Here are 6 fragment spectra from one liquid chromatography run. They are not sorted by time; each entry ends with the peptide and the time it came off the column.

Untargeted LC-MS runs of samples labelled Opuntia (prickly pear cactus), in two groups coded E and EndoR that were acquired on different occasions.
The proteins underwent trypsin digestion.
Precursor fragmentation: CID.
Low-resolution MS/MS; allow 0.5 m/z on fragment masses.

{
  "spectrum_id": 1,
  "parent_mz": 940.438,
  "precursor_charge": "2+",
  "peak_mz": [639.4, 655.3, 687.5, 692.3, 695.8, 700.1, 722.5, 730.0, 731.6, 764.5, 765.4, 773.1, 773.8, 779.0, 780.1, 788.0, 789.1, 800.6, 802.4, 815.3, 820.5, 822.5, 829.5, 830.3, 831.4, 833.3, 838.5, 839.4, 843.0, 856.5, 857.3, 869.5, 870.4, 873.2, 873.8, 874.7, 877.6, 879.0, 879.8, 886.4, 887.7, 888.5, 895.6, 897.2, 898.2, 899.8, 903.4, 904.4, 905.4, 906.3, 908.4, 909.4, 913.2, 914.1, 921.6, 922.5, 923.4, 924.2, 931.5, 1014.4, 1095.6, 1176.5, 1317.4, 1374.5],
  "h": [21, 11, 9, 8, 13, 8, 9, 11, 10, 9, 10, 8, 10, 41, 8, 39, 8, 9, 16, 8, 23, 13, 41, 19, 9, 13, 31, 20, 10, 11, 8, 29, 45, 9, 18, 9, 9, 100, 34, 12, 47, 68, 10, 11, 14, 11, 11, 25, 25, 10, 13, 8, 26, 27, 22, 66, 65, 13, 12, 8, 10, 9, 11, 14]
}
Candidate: IYC[Carbamidomethyl]SPHQGAGM[Oxidation]VGTVTVS
Chance of being right: 0.95
Assignments: 722.5 is y(15)²⁺, 788.0 is b(15)²⁺, 802.4 is y(16)²⁺, 838.5 is b(16)²⁺, 869.5 is b(7)-NH3, 886.4 is b(7), 931.5 is parent-H2O²⁺, 1014.4 is b(9), 1317.4 is b(12), 1374.5 is b(13)
Eluted at 35.7 min

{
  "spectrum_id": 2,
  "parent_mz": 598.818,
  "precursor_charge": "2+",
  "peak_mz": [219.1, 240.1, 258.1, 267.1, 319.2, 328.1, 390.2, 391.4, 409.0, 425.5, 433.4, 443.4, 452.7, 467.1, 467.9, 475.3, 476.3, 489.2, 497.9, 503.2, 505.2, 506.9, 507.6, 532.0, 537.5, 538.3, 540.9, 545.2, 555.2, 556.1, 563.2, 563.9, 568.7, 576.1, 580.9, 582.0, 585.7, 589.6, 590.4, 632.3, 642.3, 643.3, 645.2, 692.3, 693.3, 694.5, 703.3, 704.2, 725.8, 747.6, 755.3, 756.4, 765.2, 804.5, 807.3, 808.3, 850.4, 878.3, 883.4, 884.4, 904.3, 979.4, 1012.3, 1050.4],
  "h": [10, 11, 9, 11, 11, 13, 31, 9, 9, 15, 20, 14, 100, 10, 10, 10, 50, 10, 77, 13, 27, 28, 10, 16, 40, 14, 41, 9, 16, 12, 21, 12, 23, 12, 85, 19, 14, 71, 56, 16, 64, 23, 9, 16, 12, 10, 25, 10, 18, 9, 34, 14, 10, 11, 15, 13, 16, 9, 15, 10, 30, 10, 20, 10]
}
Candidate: ALEQLHDATAK
Chance of being right: 0.99
Assignments: 319.2 is y(3), 390.2 is y(4), 391.4 is y(4) M+1, 505.2 is y(5), 506.9 is y(9)²⁺, 555.2 is b(5), 563.2 is y(10)²⁺, 589.6 is parent-H2O²⁺, 642.3 is y(6), 643.3 is y(6) M+1, 692.3 is b(6), 755.3 is y(7), 756.4 is y(7) M+1, 807.3 is b(7), 883.4 is y(8), 884.4 is y(8) M+1, 979.4 is b(9), 1012.3 is y(9), 1050.4 is b(10)
Eluted at 22.8 min

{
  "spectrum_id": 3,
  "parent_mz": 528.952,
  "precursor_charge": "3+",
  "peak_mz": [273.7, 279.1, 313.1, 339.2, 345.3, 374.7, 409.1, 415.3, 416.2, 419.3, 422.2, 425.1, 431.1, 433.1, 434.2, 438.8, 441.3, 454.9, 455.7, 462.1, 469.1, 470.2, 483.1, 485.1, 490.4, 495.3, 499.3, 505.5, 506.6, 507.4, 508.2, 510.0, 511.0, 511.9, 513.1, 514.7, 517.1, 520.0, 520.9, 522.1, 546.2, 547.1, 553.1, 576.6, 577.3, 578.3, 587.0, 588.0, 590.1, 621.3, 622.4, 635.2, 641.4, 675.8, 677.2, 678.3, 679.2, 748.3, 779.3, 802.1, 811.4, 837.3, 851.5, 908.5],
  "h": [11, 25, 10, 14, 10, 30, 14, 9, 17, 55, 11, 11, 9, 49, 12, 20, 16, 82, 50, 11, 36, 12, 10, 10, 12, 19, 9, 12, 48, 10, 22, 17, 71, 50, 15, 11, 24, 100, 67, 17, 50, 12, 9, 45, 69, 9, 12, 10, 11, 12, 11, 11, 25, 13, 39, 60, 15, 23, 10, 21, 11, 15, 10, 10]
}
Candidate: DLRPELIAMLEER
Chance of being right: 0.99
Assignments: 374.7 is y(6)²⁺, 419.3 is b(7)²⁺, 431.1 is y(7)²⁺, 433.1 is y(3), 434.2 is y(3) M+1, 454.9 is b(8)²⁺, 520.0 is b(9)²⁺, 546.2 is y(4), 547.1 is y(4) M+1, 577.3 is b(10)²⁺, 641.4 is b(11)²⁺, 677.2 is y(5), 748.3 is y(6), 837.3 is b(7), 908.5 is b(8)
Eluted at 73.3 min

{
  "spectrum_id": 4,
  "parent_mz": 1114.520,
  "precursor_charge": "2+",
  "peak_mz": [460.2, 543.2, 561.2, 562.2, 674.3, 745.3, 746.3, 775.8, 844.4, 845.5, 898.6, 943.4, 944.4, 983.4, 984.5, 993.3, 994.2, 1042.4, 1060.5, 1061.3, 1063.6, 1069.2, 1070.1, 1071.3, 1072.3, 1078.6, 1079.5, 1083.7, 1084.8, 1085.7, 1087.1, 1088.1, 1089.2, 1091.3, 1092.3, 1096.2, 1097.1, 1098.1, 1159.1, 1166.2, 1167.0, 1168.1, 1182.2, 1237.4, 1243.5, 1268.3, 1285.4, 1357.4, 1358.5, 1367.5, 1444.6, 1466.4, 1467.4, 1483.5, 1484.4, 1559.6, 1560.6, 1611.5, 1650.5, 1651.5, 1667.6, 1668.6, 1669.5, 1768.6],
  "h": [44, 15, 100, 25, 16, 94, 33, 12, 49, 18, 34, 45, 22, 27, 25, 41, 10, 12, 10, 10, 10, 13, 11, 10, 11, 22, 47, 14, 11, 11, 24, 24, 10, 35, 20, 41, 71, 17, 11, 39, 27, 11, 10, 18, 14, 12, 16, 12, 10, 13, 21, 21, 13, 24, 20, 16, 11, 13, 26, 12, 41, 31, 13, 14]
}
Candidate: YEDNFDSNSNVVVAITPTDK
Chance of being right: 0.99
Assignments: 460.2 is y(4), 543.2 is y(5)-H2O, 561.2 is y(5), 562.2 is y(5) M+1, 674.3 is y(6), 745.3 is y(7), 746.3 is y(7) M+1, 844.4 is y(8), 845.5 is y(8) M+1, 943.4 is y(9), 944.4 is y(9) M+1, 1072.3 is b(9), 1243.5 is y(12), 1268.3 is b(11)-NH3, 1285.4 is b(11), 1367.5 is b(12)-NH3, 1444.6 is y(14), 1483.5 is b(13), 1484.4 is b(13) M+1, 1559.6 is y(15), 1560.6 is y(15) M+1, 1667.6 is b(15), 1668.6 is b(15) M+1, 1768.6 is b(16)
Eluted at 55.7 min

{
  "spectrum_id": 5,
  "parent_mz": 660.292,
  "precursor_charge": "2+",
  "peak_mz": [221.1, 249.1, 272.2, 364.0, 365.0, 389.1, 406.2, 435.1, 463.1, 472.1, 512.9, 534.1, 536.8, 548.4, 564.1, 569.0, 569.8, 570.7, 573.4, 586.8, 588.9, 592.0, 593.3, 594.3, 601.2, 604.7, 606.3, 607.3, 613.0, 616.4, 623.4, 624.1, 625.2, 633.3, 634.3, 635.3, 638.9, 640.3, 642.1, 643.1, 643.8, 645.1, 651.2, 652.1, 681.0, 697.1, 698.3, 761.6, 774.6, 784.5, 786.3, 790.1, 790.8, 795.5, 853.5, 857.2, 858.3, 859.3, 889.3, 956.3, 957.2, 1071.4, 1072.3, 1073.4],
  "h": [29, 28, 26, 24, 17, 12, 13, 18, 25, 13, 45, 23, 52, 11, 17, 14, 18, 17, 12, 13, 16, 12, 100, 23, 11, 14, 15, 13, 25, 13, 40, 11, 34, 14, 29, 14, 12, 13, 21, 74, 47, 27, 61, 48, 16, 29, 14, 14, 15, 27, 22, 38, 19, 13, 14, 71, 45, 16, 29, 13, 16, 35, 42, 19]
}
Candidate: TFDVC[Carbamidomethyl]YQQMK
Chance of being right: 0.99
Assignments: 221.1 is a(2), 249.1 is b(2), 364.0 is b(3), 389.1 is y(3)-NH3, 406.2 is y(3), 435.1 is a(4), 463.1 is b(4), 534.1 is y(4), 651.2 is parent-H2O²⁺, 697.1 is y(5), 698.3 is y(5) M+1, 786.3 is b(6), 857.2 is y(6), 858.3 is y(6) M+1, 956.3 is y(7), 1071.4 is y(8)
Eluted at 41.1 min

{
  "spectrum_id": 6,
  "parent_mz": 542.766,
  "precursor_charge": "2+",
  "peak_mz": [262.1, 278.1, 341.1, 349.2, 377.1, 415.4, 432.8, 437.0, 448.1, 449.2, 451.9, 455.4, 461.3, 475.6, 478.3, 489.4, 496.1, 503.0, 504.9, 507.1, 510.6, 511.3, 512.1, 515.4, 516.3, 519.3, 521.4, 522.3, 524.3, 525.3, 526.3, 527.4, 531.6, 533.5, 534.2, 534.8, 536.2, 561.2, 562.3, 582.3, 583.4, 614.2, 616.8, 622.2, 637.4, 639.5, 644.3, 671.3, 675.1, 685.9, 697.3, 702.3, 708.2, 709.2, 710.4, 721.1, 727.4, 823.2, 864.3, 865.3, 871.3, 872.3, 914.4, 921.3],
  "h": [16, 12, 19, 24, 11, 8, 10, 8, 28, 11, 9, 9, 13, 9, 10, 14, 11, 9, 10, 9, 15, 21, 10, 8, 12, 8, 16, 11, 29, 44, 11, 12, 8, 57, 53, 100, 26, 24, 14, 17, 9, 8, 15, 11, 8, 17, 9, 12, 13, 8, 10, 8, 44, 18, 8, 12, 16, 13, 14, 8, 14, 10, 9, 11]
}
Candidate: YGGVM[Oxidation]LWSR
Chance of being right: 0.99
Assignments: 262.1 is y(2), 278.1 is b(3), 377.1 is b(4), 432.8 is y(7)²⁺, 448.1 is y(3), 449.2 is y(3) M+1, 461.3 is y(8)²⁺, 533.5 is parent-H2O²⁺, 561.2 is y(4), 708.2 is y(5), 709.2 is y(5) M+1, 823.2 is b(7), 864.3 is y(7), 865.3 is y(7) M+1, 921.3 is y(8)
Eluted at 45.4 min